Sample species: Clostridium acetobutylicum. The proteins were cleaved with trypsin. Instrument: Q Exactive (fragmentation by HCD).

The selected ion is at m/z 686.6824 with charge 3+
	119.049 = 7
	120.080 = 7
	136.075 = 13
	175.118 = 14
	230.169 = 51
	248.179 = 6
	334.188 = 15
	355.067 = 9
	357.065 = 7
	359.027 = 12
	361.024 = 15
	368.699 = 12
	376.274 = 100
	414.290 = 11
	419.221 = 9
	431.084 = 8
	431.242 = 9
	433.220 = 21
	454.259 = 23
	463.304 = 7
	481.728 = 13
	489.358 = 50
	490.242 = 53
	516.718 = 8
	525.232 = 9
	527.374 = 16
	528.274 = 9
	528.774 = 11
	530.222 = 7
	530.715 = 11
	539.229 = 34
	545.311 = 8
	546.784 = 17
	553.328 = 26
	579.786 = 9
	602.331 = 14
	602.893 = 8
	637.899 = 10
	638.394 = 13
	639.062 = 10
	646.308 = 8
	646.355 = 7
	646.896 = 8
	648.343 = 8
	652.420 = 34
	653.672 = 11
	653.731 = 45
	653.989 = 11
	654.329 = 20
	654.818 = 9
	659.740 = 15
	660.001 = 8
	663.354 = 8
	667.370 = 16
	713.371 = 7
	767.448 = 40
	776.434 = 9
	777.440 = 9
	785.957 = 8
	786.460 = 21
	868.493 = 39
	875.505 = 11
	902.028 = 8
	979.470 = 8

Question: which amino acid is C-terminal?
It is lysine (K).

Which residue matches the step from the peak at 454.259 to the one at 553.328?
Peak-to-peak difference 99.069; matches valine (V), residue mass 99.068.

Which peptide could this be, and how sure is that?
1) [TMT6plex]-SHVNS[Phospho]ENLTDYLK[TMT6plex] (99%)

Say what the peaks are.
136.08 [Y immonium], 230.17 [tag ion], 334.19 [b4++], 368.70 [b5-H3PO4++], 376.27 [y1], 433.22 [b6-H3PO4++], 454.26 [b2], 489.36 [y2], 490.24 [b7-H3PO4++], 530.22 [b7-H2O++], 530.72 [b7-NH3++], 539.23 [b7++], 546.78 [b8-H3PO4++], 553.33 [b3], 652.42 [y3], 654.82 [b10-H3PO4++], 667.37 [b4], 767.45 [y4], 868.49 [y5], 979.47 [b7-H3PO4]

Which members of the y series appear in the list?
y1, y2, y3, y4 and y5.

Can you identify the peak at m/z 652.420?
The ion at m/z 652.420 is y3, corresponding to the last 3 residues (YLK), charge 1+.